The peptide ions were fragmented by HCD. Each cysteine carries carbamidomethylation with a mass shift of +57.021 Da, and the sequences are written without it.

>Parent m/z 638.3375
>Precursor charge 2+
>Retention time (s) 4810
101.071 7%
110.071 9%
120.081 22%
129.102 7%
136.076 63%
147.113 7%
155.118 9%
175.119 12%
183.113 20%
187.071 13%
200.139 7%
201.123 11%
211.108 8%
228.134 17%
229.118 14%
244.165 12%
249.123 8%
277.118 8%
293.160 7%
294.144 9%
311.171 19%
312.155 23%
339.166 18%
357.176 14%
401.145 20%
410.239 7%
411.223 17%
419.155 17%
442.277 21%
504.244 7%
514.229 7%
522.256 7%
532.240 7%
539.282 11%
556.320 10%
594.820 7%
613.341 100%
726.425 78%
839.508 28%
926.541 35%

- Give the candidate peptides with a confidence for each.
  EGYSLIGNPVAR
Conf.: 99%

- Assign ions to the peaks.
  136.076 is imm. Y, 175.119 is y1, 183.113 is int. SL-18, 187.071 is b2, 201.123 is int. SL, 311.171 is int. NPV, 419.155 is b4-18, 442.277 is y4, 532.240 is b5-18, 556.320 is y5, 613.341 is y6, 726.425 is y7, 839.508 is y8, 926.541 is y9

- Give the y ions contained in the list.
  y1, y4, y5, y6, y7, y8 and y9.

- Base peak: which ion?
  m/z 613.341 represents y6, namely the last 6 residues (GNPVAR), charge 1+.

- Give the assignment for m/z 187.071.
  m/z 187.071, ion b2, the first 2 residues (EG), charge 1+.